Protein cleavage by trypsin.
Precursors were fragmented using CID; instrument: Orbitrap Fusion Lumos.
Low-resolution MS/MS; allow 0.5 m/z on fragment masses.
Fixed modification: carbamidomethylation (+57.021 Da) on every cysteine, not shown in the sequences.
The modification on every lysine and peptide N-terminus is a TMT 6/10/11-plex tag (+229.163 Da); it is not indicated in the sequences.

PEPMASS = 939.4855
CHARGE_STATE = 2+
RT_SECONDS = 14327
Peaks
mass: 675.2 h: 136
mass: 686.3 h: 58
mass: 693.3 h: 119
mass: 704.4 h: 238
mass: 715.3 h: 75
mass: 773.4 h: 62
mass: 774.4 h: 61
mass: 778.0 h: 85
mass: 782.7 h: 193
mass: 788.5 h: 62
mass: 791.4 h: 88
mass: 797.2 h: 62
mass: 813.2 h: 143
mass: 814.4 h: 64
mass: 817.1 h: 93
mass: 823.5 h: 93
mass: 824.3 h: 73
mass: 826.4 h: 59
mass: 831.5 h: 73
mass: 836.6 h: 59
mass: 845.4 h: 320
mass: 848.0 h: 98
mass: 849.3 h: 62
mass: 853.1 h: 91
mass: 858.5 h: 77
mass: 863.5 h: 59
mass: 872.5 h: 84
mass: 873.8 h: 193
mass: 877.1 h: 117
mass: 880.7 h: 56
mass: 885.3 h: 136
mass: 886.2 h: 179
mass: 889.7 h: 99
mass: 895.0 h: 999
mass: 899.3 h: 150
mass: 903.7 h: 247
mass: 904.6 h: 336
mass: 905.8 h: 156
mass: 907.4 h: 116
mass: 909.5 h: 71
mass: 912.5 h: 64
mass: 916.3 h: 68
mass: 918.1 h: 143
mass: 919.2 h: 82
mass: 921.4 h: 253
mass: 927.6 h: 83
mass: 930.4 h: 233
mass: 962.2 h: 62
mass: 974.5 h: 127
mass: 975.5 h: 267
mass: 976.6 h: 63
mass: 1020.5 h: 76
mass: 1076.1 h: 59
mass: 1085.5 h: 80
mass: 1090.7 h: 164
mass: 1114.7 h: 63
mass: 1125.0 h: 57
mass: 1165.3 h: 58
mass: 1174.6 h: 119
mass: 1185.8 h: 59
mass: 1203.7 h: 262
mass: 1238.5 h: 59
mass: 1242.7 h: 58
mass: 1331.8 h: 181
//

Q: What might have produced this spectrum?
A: VFEVSLADLQNDEVA, secure

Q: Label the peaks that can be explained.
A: 904.6: b6, 975.5: b7, 1203.7: b9, 704.4: b4, 930.4: p-H2O^2+, 1331.8: b10, 1090.7: b8, 675.2: y6, 974.5: y9, 1174.6: y11, 791.4: b5, 976.6: b7 13C, 788.5: y7, 773.4: b5-H2O, 1185.8: b9-H2O, 686.3: b4-H2O

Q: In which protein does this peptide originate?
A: Small ribosomal subunit protein eS1 (Rps3a, P49242), residues 66 to 80; it is shared, with other genes numbering 2.

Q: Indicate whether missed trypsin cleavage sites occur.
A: No, none.

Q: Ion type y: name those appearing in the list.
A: y6, y7, y9 and y11.